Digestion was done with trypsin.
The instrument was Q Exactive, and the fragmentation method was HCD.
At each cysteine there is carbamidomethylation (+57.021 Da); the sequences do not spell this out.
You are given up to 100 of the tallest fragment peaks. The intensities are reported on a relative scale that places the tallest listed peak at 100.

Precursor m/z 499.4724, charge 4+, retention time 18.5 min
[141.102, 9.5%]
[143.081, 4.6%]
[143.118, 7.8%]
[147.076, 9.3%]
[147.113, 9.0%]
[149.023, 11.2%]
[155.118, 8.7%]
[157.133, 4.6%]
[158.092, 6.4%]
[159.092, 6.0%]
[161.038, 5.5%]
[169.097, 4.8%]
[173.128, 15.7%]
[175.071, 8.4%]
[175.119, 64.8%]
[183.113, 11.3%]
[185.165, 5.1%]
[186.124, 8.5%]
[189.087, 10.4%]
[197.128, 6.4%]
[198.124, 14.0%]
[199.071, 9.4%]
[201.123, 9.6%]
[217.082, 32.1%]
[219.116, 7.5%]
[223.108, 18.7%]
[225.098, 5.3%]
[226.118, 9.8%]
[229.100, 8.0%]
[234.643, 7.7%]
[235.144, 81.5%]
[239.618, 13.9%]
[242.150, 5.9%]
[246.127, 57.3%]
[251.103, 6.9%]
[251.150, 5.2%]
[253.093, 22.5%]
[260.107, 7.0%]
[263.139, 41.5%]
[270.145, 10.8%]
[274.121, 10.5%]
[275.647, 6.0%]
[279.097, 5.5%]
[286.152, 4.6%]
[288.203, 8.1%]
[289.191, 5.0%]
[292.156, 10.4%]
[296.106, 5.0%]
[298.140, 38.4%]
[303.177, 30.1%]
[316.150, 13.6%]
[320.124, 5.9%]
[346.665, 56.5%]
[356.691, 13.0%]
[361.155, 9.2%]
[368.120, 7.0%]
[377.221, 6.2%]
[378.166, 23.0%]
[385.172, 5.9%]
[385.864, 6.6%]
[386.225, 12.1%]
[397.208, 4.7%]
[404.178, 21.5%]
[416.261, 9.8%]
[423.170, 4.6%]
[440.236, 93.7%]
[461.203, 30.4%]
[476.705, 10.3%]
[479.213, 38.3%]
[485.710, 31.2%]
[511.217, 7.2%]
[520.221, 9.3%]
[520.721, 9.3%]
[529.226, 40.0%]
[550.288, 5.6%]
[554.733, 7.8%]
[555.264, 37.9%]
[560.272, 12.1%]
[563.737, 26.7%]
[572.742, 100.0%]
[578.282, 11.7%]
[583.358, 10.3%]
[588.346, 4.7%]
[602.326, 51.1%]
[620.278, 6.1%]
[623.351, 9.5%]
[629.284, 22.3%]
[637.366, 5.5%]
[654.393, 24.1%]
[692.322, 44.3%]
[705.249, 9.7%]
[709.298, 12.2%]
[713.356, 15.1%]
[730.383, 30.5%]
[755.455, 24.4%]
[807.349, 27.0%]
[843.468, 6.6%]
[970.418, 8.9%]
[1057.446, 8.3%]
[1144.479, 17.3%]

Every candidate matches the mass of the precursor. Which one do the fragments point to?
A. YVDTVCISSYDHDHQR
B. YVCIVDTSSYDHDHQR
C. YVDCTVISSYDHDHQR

Choice A (YVDTVCISSYDHDHQR). Matched b and y ions by option: 20 for A, 16 for B and 17 for C.

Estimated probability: 0.99
Marked peaks: 572.74 = y9^2+ | 440.24 = y3 | 235.14 = a2 | 175.12 = y1 | 246.13 = internal CI-CO | 346.67 = y5^2+ | 692.32 = y5 | 263.14 = b2 | 529.23 = y8^2+ | 298.14 = internal VDT-H2O | 479.21 = b4 | 555.26 = y4 | 217.08 = internal DT | 485.71 = y7^2+ | 461.20 = b4-H2O | 303.18 = y2 | 807.35 = y6 | 563.74 = y9-H2O^2+ | 378.17 = b3 | 253.09 = internal DH | 629.28 = y10^2+ | 404.18 = y6^2+ | 223.11 = internal SY-CO | 1144.48 = y9 | 173.13 = internal TV-CO | 316.15 = internal VDT | 709.30 = y11^2+ | 560.27 = b5-H2O | 578.28 = b5 | 183.11 = internal TV-H2O | 274.12 = internal CI | 189.09 = internal DT-CO | 476.71 = y7-H2O^2+ | 201.12 = internal TV | 199.07 = internal DT-H2O | 520.72 = y8-H2O^2+ isotope | 147.08 = internal SS-CO | 520.22 = y8-H2O^2+ | 361.16 = internal TVC | 970.42 = y7 | 175.07 = internal SS | 1057.45 = y8 | 368.12 = internal DHD | 260.11 = internal VC | 251.10 = internal SY | 158.09 = y1-NH3 | 620.28 = y10-H2O^2+ | 550.29 = a5 | 279.10 = internal YD | 225.10 = internal DH-CO | 286.15 = y2-NH3